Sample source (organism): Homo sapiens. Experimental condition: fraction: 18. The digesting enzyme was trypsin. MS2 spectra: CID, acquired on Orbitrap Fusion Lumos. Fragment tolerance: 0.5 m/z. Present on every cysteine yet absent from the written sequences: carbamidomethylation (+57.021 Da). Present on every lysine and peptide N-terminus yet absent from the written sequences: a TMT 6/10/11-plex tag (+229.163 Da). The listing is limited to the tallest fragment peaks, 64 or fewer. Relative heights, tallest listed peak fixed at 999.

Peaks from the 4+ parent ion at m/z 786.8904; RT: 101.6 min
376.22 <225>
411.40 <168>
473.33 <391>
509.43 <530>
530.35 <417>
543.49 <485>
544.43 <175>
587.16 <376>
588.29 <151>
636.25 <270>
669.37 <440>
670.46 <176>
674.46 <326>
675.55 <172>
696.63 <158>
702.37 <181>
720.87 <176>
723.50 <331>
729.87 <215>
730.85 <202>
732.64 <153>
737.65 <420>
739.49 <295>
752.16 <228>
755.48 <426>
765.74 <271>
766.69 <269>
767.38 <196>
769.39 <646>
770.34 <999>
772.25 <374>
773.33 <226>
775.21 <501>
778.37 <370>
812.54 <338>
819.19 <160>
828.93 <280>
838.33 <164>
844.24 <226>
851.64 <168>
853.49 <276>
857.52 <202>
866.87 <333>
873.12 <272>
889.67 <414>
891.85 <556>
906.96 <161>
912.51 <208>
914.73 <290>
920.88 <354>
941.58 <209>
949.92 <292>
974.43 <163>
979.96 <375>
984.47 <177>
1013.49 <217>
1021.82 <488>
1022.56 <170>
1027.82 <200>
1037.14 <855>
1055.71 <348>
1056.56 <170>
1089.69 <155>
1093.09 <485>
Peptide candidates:
- VNLIYGTISDGCTEQSCPVM[Oxidation]SGGPK [almost certain, 99%]
Mass error: -0.6 ppm; Explained intensity: 29%; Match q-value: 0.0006; Source protein: MOB kinase activator 3A (MOB3A, Q96BX8); Protein positions: 72-96; Organism: Homo sapiens; Precursor neutral mass: 3143.532 Da
What each peak is:
376.22	y_1
411.40	y_6++
473.33	y_2
509.43	y_8++
530.35	y_3
587.16	y_4
588.29	y_4 M+1
669.37	b_4
670.46	b_4 M+1
674.46	y_5
675.55	y_5 M+1
889.67	b_6
891.85	y_14++
920.88	y_15++
984.47	b_16++
1021.82	y_17++
1055.71	b_17-H2O++